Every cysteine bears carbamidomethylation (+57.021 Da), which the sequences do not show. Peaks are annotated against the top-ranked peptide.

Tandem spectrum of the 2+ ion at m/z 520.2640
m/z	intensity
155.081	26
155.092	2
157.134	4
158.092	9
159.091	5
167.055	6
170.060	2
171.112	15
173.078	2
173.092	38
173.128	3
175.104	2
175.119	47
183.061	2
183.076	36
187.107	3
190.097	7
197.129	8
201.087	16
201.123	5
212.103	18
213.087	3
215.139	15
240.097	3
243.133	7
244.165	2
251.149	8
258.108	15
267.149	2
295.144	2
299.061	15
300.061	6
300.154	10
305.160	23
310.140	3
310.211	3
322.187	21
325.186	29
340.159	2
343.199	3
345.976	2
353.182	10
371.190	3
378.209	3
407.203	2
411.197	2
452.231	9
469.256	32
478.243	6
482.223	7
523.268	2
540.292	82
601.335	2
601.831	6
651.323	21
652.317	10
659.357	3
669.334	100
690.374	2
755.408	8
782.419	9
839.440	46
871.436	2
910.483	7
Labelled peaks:
| m/z | ion |
|---|---|
| 158.092 | y(1)-17 |
| 171.112 | GL internal |
| 173.092 | a(2) |
| 175.119 | y(1) |
| 183.076 | b(2)-18 |
| 201.087 | b(2) |
| 215.139 | LE-28 internal |
| 240.097 | b(3)-18 |
| 243.133 | LE internal |
| 258.108 | b(3) |
| 267.149 | FF-28 internal |
| 295.144 | FF internal |
| 300.154 | GLE internal |
| 305.160 | y(2)-17 |
| 322.187 | y(2) |
| 343.199 | a(4) |
| 353.182 | b(4)-18 |
| 371.190 | b(4) |
| 452.231 | y(3)-17 |
| 469.256 | y(3) |
| 482.223 | b(5)-18 |
| 523.268 | y(4)-17 |
| 540.292 | y(4) |
| 651.323 | y(5)-18 |
| 669.334 | y(5) |
| 782.419 | y(6) |
| 839.440 | y(7) |
| 910.483 | y(8) |
Best match: EAGLEAFFR (confidence 99%)
Modified residues: none
Calculated monoisotopic mass: 1038.5134 Da
Bond coverage: 8 of 8
Order taken from the database: none

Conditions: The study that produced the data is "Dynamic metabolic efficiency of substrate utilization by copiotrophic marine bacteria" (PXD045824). Species listed for the study: Alteromonas macleodii and Ruegeria pomeroyi DSS-3. Proteins were digested with trypsin. The measurements were made on Orbitrap Fusion.